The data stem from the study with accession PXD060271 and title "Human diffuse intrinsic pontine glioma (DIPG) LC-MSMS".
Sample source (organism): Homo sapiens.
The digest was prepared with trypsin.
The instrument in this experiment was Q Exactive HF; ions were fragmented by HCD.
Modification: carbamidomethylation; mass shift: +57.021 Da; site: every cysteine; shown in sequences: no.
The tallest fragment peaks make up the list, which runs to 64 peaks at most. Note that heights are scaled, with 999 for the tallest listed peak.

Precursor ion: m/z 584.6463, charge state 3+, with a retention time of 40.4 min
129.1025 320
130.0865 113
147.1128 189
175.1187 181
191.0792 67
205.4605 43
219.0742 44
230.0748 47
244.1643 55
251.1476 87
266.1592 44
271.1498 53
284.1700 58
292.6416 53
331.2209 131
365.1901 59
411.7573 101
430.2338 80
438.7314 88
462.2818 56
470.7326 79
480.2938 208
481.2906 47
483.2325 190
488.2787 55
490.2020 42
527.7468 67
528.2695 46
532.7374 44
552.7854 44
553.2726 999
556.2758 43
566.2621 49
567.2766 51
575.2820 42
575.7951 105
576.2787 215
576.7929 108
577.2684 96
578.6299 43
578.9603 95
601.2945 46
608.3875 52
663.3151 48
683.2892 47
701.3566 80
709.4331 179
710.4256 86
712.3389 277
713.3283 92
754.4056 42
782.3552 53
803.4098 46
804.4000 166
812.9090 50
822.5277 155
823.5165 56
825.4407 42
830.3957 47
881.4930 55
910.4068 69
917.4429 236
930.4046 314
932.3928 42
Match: RNPDTQW[Dioxidation]ITKPVHK
How sure: 0.90
Modifications: dioxidation on W7; Monoisotopic mass: 1750.9115 Da; Matched intensity: 38%; Cleavages seen: 10 of 13; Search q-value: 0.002; Taxon: Homo sapiens; Measured neutral mass: 1750.917 Da
Assignments: 129.10 y1-H2O | 930.40 b7 | 712.34 b6 | 480.29 y4 | 483.23 b4 | 147.11 y1 | 709.43 y6 | 822.53 y7 | 130.09 y1-NH3 | 411.76 y7++ | 578.96 prec-NH3+++ | 284.17 y2 | 462.28 y4-H2O | 271.15 b2 | 292.64 b5++ | 608.39 y5 | 566.26 b5-H2O | 803.41 b13++ | 266.16 y2-H2O | 578.63 prec-H2O+++